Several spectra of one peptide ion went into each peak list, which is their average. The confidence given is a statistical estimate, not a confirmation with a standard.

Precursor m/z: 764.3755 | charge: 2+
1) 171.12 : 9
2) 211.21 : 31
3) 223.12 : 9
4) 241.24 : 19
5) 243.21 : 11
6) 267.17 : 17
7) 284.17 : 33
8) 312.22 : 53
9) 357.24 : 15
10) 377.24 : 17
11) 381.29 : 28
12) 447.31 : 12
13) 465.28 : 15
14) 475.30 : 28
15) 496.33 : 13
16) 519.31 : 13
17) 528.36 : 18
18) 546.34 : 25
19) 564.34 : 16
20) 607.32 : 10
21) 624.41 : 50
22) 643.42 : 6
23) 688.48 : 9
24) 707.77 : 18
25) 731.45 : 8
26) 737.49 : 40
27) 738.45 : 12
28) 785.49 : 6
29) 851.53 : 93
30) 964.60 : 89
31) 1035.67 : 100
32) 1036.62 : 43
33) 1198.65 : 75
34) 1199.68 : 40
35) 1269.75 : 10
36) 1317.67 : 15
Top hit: GGSGAYAINIENFSK
Confidence: 99%
PTMs: none; Theoretical neutral mass: 1526.7365 Da; Matched intensity: 76%; Order not fixed by the main ion series: S3-G4, E11-N12, F13-K15
Fragment matches:
| m/z | ion |
|---|---|
| 381.29 | y_3 |
| 624.41 | y_5 |
| 737.49 | y_6 |
| 851.53 | y_7 |
| 964.60 | y_8 |
| 1035.67 | y_9 |
| 1198.65 | y_10 |
| 1269.75 | y_11 |
| 707.77 | y_13^2 |
| 564.34 | b_7 |
| 607.32 | y_5-17 |
| 241.24 | b_4-18 |
| 312.22 | b_5-18 |
| 475.30 | b_6-18 |
| 546.34 | b_7-18 |
| 465.28 | a_6 |
| 738.45 | y_6 13C |
| 1036.62 | y_9 13C |
| 1199.68 | y_10 13C |

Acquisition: The sample was obtained from Zea mays. The peptide ions were fragmented by HCD. Fragments were measured at unit resolution, so match them within 0.5 m/z.